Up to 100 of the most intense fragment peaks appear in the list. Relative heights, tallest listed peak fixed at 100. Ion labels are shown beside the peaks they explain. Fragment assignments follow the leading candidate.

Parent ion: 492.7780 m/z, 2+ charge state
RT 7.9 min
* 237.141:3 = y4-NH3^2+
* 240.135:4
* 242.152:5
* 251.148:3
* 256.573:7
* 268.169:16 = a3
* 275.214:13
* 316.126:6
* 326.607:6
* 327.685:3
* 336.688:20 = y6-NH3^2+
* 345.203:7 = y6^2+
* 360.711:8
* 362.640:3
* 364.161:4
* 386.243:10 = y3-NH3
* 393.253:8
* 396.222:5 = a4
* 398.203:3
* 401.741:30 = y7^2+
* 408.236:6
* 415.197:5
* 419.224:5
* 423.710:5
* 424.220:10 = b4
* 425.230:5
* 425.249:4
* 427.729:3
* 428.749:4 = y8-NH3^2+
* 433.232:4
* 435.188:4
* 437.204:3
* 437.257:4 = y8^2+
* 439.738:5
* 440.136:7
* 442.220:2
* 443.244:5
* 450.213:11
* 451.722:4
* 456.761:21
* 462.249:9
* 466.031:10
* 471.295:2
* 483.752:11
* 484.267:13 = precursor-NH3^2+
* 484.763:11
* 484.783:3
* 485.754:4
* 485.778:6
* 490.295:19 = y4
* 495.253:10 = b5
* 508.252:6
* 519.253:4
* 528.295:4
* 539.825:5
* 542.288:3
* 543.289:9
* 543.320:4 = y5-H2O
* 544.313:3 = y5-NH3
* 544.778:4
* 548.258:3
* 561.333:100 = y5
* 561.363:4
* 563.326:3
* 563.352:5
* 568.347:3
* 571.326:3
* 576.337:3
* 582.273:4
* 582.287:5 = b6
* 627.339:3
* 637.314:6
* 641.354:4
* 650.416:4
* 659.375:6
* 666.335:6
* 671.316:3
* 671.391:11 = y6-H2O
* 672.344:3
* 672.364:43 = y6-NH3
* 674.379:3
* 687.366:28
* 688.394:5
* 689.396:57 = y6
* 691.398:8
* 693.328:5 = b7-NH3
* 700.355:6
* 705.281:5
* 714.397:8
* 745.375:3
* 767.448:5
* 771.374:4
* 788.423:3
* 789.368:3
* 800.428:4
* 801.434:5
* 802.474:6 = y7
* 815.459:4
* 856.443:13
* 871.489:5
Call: [-17.0265]-QAIQASQKK 99%
Mods: cyclisation to pyroglutamate on the N-terminus
Theoretical neutral mass: 983.5400 Da
Explained intensity: 47%
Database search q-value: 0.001
Order not fixed by the main ion series: Q7-K9

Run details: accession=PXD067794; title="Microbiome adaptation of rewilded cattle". The biological material was derived from Bos taurus. The study examines the gut microbiome of a herd of rewilded cattle foraging on forest plants, grasses and seaweeds, using metagenomics, metaproteomics and plant DNA sequencing. Faecal samples from one collection period were analysed by metaproteomics to see which forages are digested and how microbial functions look. Recorded for this sample: material: feces; setting: rewilded free-ranging herd, forest and coastal foraging; extract: microbial cell protein, in-gel tryptic digest. Proteolysis was carried out with trypsin. The experiment used timsTOF Pro as its mass spectrometer.